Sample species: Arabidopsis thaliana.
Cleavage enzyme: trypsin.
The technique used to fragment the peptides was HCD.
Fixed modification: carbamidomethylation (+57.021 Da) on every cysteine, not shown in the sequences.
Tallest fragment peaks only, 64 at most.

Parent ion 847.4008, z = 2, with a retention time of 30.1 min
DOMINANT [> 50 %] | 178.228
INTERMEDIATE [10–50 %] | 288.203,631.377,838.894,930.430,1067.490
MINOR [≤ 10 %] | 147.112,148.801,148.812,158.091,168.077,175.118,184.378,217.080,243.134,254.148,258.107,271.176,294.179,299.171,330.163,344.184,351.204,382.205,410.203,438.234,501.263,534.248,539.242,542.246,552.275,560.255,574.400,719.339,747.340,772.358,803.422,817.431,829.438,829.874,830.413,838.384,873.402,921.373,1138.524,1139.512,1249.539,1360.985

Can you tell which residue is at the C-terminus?
K (lysine).

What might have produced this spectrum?
QGIEQAHGTGYGGSGFK, almost certain

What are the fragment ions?
y1 at 147.112, a2 at 158.091, b2-H2O at 168.077, a3 at 271.176, y2 at 294.179, b3 at 299.171, y3 at 351.204, b4-H2O at 410.203, y4 at 438.234, y11++ at 534.248, b5-NH3 at 539.242, y6 at 552.275, b7-NH3 at 747.340, y8 at 772.358, parent-H2O++ at 838.384, parent-NH3++ at 838.894, y9 at 873.402, y10 at 930.430, y11 at 1067.490, y12 at 1138.524

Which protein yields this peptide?
DEAD-box ATP-dependent RNA helicase 42 (RH42, Q8H0U8), residues 919 to 935; it is shared, with other genes numbering 8.

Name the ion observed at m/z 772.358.
The peak at m/z 772.358 is assigned to y8, which represents the last 8 residues (GYGGSGFK), charge 1+.

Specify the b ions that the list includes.
b3.

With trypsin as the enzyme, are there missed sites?
The peptide contains none.